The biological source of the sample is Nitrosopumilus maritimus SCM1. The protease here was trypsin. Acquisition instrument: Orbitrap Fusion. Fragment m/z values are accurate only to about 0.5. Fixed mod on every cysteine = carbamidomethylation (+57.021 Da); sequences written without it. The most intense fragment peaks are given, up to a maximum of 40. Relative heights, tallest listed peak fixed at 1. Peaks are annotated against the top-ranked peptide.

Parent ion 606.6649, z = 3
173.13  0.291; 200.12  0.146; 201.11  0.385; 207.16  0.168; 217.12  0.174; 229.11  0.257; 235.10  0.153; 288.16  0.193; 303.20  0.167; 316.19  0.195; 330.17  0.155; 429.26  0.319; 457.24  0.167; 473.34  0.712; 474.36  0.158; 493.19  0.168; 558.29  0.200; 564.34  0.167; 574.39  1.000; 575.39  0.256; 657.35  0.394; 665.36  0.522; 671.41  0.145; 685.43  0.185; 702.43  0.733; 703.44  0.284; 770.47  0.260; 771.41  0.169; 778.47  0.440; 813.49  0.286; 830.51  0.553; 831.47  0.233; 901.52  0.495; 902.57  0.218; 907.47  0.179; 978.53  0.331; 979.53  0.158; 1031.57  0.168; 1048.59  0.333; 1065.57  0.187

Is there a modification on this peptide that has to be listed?
No.

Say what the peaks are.
303.20 = y(2), 473.34 = y(4), 574.39 = y(5), 702.43 = y(6), 830.51 = y(7), 901.52 = y(8), 1048.59 = y(9), 201.11 = b(2), 316.19 = b(3), 429.26 = b(4), 657.35 = b(6), 770.47 = b(7), 685.43 = y(6)-17, 1031.57 = y(9)-17, 173.13 = a(2), 288.16 = a(3), 813.49 = y(7)-17 or b(15)-18^2+, 474.36 = y(4) iso1, 575.39 = y(5) iso1, 703.44 = y(6) iso1, 771.41 = b(7) iso1, 831.47 = y(7) iso1, 902.57 = y(8) iso1

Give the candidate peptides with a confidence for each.
  VTDLVEIFAQQTGLQR	99%

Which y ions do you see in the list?
y2, y4, y5, y6, y7, y8 and y9.

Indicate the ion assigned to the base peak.
The ion observed at m/z 574.39 is y(5). It represents the last 5 residues (TGLQR), charge 1+.

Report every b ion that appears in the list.
b2, b3, b4, b6 and b7.